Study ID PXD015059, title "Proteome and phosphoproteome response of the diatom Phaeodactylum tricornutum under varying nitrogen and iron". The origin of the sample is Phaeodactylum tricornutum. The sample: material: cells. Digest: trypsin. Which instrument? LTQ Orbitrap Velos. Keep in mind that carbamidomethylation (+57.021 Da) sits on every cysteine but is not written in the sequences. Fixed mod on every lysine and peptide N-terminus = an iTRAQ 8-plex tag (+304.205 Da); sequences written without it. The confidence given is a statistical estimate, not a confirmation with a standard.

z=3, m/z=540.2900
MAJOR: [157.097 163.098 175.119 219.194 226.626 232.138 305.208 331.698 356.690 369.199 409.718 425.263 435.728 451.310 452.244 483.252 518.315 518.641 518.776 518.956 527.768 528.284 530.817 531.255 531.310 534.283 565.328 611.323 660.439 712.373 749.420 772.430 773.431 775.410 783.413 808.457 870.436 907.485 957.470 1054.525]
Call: M[+15.9949]LPSSATADLHR [99%]
Precursor mass error: +1.9 ppm; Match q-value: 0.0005; Source protein: SET domain-containing protein (PTTT1_LOCUS47857, A0A8J9SHZ8); Residues: 726-737; Taxon: Phaeodactylum tricornutum; Order taken from the database: A8-D9, L10-H11
Matched peaks:
m/z 175.119: y1
m/z 356.690: y6^2
m/z 425.263: y3
m/z 435.728: y8^2
m/z 452.244: b1
m/z 518.956: precursor-CH4SO^3
m/z 527.768: y10^2
m/z 534.283: precursor-H2O^3
m/z 565.328: b2
m/z 611.323: y5
m/z 712.373: y6
m/z 749.420: b4
m/z 783.413: y7
m/z 870.436: y8
m/z 907.485: b6
m/z 957.470: y9
m/z 1054.525: y10